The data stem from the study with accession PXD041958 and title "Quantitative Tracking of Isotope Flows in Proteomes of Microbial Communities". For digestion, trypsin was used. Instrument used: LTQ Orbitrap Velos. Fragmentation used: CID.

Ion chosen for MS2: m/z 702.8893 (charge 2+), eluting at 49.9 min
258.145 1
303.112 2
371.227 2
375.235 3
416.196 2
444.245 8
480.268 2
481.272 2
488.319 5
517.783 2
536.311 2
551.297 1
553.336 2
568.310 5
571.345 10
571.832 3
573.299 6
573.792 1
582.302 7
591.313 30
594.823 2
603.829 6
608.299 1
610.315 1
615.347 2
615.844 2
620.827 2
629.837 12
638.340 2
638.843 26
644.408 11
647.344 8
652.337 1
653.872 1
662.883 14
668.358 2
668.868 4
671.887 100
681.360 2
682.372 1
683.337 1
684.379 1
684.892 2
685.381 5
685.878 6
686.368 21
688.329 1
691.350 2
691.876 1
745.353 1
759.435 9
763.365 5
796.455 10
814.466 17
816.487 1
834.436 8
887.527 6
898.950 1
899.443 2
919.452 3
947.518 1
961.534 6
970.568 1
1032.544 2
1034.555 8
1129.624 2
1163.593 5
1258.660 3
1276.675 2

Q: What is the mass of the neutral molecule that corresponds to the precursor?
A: 1403.764 Da, obtained as 2 × (m/z − 1.00728).

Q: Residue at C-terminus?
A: Residue: lysine (K).

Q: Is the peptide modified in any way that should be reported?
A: None.

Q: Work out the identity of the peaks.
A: y2-H2O = 258.145, b3 = 371.227, y4 = 444.245, b8 2+ = 481.272, y9 2+ = 517.783, b5-H2O = 553.336, b5 = 571.345, y5-H2O = 573.299, y10-NH3 2+ = 573.792, y10 2+ = 582.302, y5 = 591.313, b11-H2O 2+ = 620.827, b11 2+ = 629.837, y11 2+ = 638.843, y6-H2O = 688.329, b7-H2O = 796.455, b7 = 814.466, y7 = 834.436, y8 = 947.518, b8 = 961.534, y9 = 1034.555, b10 = 1129.624, y10 = 1163.593, b11 = 1258.660, y11 = 1276.675

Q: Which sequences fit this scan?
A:
1. KIESIKDFPAEK (confident, 99%)